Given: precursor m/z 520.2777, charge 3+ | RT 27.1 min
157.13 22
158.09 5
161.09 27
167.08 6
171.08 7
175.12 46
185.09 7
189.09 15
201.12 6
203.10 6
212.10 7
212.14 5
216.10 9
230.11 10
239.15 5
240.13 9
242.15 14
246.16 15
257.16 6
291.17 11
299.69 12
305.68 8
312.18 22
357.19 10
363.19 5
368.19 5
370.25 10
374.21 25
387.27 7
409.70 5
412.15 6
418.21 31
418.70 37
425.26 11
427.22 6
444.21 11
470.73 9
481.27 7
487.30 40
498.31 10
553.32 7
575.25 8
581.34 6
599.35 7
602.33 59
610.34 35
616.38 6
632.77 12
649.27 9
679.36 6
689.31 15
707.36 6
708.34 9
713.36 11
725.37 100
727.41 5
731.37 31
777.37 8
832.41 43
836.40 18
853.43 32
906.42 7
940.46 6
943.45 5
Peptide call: KQLQTQTEDLQAR (firm)
Molecular formula: C64H111N21O24 | Theoretical neutral mass: 1557.8111 Da | Error: +0.1 ppm | Intensity explained: 41% | Bonds covered: 11 of 12 | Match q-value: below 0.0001 | Protein's organism: Cupriavidus metallidurans | Neutral mass: 1557.811 Da
Peaks accounted for:
157.13 22 n/a
158.09 5 y1-NH3+
161.09 27 n/a
167.08 6 n/a
171.08 7 n/a
175.12 46 y1+
185.09 7 n/a
189.09 15 n/a
201.12 6 n/a
203.10 6 n/a
212.10 7 internal-QT-H2O
212.14 5 n/a
216.10 9 n/a
230.11 10 internal-QT
239.15 5 b2-H2O+
240.13 9 b2-NH3+
242.15 14 internal-QL
246.16 15 y2+
257.16 6 b2+
291.17 11 b5-H2O++
299.69 12 n/a
305.68 8 n/a
312.18 22 n/a
357.19 10 y3-NH3+
363.19 5 n/a
368.19 5 n/a
370.25 10 b3+
374.21 25 y3+
387.27 7 n/a
409.70 5 n/a
412.15 6 n/a
418.21 31 n/a
418.70 37 n/a
425.26 11 n/a
427.22 6 n/a
444.21 11 n/a
470.73 9 n/a
481.27 7 b4-NH3+
487.30 40 y4+
498.31 10 b4+
553.32 7 n/a
575.25 8 n/a
581.34 6 b5-H2O+
599.35 7 b5+
602.33 59 y5+
610.34 35 n/a
616.38 6 n/a
632.77 12 n/a
649.27 9 n/a
679.36 6 n/a
689.31 15 n/a
707.36 6 n/a
708.34 9 n/a
713.36 11 y6-H2O+
725.37 100 n/a
727.41 5 b6+
731.37 31 y6+
777.37 8 n/a
832.41 43 y7+
836.40 18 n/a
853.43 32 n/a
906.42 7 n/a
940.46 6 n/a
943.45 5 y8-NH3+

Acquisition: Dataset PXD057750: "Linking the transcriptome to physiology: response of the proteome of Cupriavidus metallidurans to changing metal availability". The biological material was derived from Cupriavidus metallidurans CH34. The sample: medium: Tris-buffered mineral salt medium with sodium gluconate. Digestion protease: trypsin. Precursors were fragmented using HCD; instrument: Orbitrap Exploris 480.